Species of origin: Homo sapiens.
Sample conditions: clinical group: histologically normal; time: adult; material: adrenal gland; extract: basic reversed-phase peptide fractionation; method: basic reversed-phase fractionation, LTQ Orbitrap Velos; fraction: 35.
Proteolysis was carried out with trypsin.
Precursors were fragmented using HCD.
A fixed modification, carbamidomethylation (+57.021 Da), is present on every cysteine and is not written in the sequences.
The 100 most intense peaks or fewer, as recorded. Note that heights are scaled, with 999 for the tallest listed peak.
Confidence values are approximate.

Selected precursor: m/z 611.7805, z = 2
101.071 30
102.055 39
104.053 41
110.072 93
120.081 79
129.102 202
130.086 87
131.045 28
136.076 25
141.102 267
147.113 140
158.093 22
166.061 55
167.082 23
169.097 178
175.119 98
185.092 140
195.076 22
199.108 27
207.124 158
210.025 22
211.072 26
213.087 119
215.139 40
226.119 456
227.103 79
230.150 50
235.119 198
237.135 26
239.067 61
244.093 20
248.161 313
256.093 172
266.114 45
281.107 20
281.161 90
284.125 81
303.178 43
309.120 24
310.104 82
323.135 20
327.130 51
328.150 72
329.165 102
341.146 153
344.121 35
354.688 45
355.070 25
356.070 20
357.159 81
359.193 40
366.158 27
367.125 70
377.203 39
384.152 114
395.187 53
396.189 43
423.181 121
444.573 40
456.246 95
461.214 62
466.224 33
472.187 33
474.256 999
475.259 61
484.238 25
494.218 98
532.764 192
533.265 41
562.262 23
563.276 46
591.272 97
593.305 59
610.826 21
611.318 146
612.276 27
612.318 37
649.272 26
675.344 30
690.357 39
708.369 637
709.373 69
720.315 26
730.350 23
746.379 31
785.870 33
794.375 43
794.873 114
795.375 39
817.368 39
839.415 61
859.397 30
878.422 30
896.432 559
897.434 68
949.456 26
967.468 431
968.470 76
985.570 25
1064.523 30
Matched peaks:
- y1, 147.11
- y2, 248.16
- y3, 377.20
- y4, 474.26
- y6, 708.37
- y6^2+, 354.69
- y7, 839.42
- y8, 896.43
- y9, 967.47
- y9^2+, 484.24
- y10, 1064.52
- y10^2+, 532.76
- b2, 256.09
- b3, 327.13
- b4, 384.15
- y1-18, 129.10
- y1-17, 130.09
- y2-18, 230.15
- y3-18, 359.19
- y4-18, 456.25
- y5-18, 593.31
- y6-18, 690.36
- y8-18, 878.42
- y9-18, 949.46
- b3-18, 309.12
- a1, 131.05
- PA-28 internal, 141.10
- PA internal, 169.10
- PE-28 internal, 199.11
- PH-28 internal, 207.12
- PAG internal, 226.12
- PE internal, 227.10
- PH internal, 235.12
- PET internal, 328.15
- PAGM internal, 357.16
- MPH internal, 366.16
- GMPH internal, 423.18
- PHPE internal, 461.21
- PHPET internal, 562.26
- PAGMPH internal, 591.27
- imm. E, 102.06
- imm. M, 104.05
- imm. H, 110.07
- y4 iso1, 475.26
- y10^2+ iso1, 533.27
- y6 iso1, 709.37
- y8 iso1, 897.43
- y9 iso1, 968.47
Leading candidate: (+43.01)-DPAGMPHPETK - high, 99%
Chemical formula: C51H79N15O18S
Monoisotopic mass: 1221.5448 Da
Precursor error: +1.3 ppm
Share of listed intensity explained: 72%
Backbone bonds with an ion: 9 of 10
Residues the ladder does not order: P6-H7